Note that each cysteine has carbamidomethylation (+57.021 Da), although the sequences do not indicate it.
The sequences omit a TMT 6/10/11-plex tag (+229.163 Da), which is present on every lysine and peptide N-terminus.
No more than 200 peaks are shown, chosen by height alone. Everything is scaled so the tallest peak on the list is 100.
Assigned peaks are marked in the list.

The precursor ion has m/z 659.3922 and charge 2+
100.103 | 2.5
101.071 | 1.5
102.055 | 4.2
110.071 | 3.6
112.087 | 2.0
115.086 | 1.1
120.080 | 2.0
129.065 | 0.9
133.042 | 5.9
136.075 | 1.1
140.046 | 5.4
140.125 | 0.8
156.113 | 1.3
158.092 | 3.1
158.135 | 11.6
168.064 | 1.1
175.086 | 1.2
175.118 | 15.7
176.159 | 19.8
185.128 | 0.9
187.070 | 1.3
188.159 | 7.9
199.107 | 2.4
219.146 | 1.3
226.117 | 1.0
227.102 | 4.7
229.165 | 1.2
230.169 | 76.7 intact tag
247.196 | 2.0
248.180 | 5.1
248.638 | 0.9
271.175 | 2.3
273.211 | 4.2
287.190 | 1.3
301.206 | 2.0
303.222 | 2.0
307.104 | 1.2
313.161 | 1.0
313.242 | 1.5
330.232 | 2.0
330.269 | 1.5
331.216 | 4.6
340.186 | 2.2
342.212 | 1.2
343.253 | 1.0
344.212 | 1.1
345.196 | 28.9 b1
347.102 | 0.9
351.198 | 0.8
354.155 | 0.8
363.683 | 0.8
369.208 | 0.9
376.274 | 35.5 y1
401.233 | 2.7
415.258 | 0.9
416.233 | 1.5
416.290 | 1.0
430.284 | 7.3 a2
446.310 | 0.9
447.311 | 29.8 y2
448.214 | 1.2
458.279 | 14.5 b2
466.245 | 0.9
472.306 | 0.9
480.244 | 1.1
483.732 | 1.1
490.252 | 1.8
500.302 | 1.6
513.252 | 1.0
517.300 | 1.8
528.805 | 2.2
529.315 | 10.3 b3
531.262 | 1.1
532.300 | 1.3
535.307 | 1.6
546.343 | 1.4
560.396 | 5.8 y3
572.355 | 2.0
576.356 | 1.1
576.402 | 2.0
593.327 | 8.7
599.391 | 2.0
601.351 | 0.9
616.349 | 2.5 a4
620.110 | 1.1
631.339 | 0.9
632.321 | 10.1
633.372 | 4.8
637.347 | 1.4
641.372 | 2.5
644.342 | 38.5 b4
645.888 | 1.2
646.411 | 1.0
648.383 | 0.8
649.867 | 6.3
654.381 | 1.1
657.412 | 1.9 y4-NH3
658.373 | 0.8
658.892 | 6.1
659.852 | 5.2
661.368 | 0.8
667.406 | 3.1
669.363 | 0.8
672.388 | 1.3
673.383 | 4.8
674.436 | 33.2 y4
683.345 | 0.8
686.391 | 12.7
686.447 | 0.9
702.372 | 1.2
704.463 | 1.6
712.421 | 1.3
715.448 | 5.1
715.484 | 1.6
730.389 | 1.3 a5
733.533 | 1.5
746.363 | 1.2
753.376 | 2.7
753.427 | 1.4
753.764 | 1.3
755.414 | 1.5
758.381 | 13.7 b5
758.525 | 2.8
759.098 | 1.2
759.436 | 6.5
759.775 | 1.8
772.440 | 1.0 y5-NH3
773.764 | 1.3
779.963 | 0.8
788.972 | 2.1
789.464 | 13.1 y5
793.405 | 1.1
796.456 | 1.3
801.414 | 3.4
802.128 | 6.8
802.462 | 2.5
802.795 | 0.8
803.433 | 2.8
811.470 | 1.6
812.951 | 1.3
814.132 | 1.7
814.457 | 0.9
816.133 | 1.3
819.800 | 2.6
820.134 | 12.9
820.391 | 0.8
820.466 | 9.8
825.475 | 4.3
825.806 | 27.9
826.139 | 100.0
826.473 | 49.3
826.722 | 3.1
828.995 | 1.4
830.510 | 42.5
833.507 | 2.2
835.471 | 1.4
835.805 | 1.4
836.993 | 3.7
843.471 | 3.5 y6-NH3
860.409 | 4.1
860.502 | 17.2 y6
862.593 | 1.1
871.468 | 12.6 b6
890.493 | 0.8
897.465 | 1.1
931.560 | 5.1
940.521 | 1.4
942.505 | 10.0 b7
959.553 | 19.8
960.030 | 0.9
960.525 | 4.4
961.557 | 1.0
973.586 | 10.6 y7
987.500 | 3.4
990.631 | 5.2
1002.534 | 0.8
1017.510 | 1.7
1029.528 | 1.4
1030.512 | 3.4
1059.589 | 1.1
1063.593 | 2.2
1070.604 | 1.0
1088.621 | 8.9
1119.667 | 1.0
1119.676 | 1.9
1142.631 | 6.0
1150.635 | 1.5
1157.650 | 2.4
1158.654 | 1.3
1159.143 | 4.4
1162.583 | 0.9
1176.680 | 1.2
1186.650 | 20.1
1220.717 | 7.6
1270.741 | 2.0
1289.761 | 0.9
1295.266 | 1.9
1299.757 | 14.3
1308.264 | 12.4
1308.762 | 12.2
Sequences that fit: {"DIADNIAK": 0.99}
Formula: C52[13C]8H102N12[15N]2O18 | Explained intensity: 33% | Cleavages seen: 7 of 7 | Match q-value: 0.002 | Organism: Nematostella vectensis

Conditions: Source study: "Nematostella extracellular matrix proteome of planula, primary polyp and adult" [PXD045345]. This one is from Nematostella vectensis. Recorded for this sample: material: decellularized mesoglea (extracellular matrix). Digestion enzyme: trypsin. Spectra were acquired on Q Exactive.